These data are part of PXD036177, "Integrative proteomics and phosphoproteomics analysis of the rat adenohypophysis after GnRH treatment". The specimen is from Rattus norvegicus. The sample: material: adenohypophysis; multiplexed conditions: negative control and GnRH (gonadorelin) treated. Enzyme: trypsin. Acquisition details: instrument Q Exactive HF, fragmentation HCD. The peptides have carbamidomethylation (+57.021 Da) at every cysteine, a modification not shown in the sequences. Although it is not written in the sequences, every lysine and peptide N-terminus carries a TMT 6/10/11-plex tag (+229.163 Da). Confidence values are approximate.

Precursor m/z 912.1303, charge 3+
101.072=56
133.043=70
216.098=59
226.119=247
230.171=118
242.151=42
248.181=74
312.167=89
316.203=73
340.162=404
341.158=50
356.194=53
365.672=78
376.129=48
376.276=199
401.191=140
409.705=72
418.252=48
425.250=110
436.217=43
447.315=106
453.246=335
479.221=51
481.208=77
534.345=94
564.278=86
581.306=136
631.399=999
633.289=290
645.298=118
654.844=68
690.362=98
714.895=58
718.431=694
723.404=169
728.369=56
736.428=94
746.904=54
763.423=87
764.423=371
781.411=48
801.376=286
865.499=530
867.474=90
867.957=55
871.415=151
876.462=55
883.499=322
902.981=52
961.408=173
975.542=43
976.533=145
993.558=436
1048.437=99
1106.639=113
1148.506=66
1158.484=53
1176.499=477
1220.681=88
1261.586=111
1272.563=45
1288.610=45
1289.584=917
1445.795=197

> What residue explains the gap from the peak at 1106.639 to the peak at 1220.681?
Gap: 114.042 | Match: asparagine (N) | Residue mass: 114.043

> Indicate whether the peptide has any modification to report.
Negative.

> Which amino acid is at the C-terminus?
Lysine (K).

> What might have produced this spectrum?
1) ENCPACSQLPQNIQFSPSAK [99%]

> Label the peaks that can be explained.
101.072 → imm Q
133.043 → imm C(cam)
216.098 → int. SQ
226.119 → int. PQ
230.171 → cleaved tag
242.151 → int. QL
316.203 → y4^2+
340.162 → int. PQN
356.194 → int. QNI
376.129 → int. CSQ
376.276 → y1
447.315 → y2
453.246 → int. LPQN
534.345 → y3
581.306 → int. PQNIQ
631.399 → y4
633.289 → b3
714.895 → y11-17^2+
718.431 → y5
723.404 → y11^2+
728.369 → int. PQNIQF
801.376 → b5
865.499 → y6
961.408 → b6
975.542 → y7-18
976.533 → y7-17
993.558 → y7
1048.437 → b7
1106.639 → y8
1148.506 → a8
1158.484 → b8-18
1176.499 → b8
1220.681 → y9
1261.586 → a9
1272.563 → b9-17
1289.584 → b9
1445.795 → y11

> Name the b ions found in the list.
b3, b5, b6, b7, b8 and b9.

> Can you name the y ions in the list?
y1, y2, y3, y4, y5, y6, y7, y8, y9 and y11.